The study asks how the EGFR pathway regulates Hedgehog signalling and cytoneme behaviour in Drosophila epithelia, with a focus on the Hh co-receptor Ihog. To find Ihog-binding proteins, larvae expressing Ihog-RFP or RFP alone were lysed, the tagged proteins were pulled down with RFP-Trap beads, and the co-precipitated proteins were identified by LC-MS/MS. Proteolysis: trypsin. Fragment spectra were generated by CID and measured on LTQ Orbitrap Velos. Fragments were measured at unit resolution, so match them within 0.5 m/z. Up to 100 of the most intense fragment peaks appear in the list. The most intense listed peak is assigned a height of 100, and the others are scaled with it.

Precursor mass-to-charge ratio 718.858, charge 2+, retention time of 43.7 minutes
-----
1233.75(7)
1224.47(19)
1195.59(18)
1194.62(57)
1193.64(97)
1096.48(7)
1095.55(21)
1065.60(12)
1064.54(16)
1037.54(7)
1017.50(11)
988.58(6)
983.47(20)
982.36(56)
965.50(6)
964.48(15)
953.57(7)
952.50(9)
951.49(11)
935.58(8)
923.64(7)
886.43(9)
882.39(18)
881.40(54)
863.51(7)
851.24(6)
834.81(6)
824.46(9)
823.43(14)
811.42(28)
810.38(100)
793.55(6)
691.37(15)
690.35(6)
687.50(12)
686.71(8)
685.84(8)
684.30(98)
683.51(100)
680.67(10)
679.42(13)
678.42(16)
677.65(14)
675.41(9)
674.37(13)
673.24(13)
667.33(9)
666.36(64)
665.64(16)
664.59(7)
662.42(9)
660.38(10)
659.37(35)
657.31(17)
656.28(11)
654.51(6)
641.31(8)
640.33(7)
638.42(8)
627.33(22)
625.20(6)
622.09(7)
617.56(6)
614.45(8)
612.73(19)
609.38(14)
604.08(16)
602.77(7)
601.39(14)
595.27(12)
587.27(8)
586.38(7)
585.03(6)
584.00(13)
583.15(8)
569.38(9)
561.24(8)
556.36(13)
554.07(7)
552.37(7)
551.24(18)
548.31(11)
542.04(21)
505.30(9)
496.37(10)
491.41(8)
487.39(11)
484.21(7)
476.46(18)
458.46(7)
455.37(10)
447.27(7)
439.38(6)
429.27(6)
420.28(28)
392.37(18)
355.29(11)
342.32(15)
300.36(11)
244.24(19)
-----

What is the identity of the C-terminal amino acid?
Arginine (R).

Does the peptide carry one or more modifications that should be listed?
Reportable modification: yes; oxidation on M11.

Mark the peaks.
551.24,y4+
666.36,y5+ +D
810.38,y7+ +SG
881.40,y8+ +A
982.36,y9+ +T
1095.55,y10+ +I
548.31,y10++
1224.47,y11+ +E
662.42,y12++ +V
342.32,b3+ +IVE
455.37,b4+ +I
556.36,b5+ +T
627.33,b6+ +A
886.43,b9+ +SGD
863.51,y8-H2O+
609.38,b6-H2O+
552.37,y4+ 13C
667.33,y5+ 13C
811.42,y7+ 13C
882.39,y8+ 13C
983.47,y9+ 13C
1096.48,y10+ 13C

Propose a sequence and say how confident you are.
IVEITASGDTM[Oxidation]QR
Probability correct: 0.98
Competing matches: none

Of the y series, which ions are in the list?
y4, y5, y7, y8, y9, y10, y11 and y12.

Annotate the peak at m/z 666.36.
The peak at m/z 666.36 is the ion y5+, which here means the last 5 residues (DTMQR), charge 1+.